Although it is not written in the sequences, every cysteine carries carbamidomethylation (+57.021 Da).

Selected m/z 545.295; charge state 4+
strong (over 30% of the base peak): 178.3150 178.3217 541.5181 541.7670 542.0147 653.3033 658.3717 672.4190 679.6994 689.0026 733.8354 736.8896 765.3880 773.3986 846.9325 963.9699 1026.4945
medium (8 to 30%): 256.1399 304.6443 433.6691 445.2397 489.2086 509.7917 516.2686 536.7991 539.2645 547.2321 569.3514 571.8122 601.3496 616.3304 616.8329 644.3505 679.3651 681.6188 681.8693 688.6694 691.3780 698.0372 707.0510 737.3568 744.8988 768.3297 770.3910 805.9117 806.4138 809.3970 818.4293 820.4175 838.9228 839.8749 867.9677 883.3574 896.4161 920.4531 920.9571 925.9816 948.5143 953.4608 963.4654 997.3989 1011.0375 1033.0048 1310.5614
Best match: AAGLDVFEKEPLDHASPLLR - 90%
Monoisotopic mass: 2177.1481 Da | Cleavages seen: 10 of 19 | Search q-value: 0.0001
Assigned peaks: 445.2397 is c5, 569.3514 is z5, 616.3304 is z11(2+), 616.8329 is z11(2+) 13C, 644.3505 is c12(2+), 679.3651 is y18(3+), 679.6994 is y18(3+) 13C, 691.3780 is c7, 744.8988 is z13(2+), 770.3910 is c14(2+), 805.9117 is c15(2+), 806.4138 is c15(2+) 13C, 818.4293 is z14(2+), 820.4175 is c8, 867.9677 is z15(2+), 948.5143 is c9, 1011.0375 is c19(2+)

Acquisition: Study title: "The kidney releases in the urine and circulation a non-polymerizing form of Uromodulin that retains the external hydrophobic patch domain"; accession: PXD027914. Proteolysis was carried out with trypsin. Precursor fragmentation: EThcD.